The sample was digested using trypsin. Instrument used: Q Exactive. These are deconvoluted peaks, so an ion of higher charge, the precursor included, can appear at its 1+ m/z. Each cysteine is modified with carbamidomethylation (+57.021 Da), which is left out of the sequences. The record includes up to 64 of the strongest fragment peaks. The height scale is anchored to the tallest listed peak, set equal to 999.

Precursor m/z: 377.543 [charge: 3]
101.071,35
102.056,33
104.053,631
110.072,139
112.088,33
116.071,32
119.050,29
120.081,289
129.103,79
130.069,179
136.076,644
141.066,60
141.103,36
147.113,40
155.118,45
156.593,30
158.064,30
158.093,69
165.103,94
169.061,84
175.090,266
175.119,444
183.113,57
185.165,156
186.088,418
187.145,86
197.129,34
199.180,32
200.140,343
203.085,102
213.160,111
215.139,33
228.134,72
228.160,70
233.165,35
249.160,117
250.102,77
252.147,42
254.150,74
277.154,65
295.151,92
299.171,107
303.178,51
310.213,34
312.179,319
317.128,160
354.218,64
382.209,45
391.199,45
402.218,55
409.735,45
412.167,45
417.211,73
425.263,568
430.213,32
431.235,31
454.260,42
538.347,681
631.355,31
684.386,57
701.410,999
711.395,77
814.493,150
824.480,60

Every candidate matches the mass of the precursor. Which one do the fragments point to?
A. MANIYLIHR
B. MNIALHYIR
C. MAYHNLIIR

A
For the b and y ions, the match counts are 10 for A, 3 for B and 2 for C.

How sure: 99%
Peak labels: 701.410 y5, 538.347 y4, 136.076 Imm-Y, 104.053 Imm-M, 425.263 y3, 175.119 y1, 186.088 internal AN, 200.140 internal NI-CO, 312.179 y2, 175.090 a2, 317.128 b3, 814.493 y6, 110.072 Imm-H, 249.160 internal IY-CO, 299.171 internal ANI, 203.085 b2, 295.151 y2-NH3, 228.134 internal NI, 158.093 y1-NH3, 277.154 internal IY, 684.386 y5-NH3, 402.218 a4, 391.199 internal NIY, 112.088 Imm-R-NH3, 430.213 b4, 156.593 y2²⁺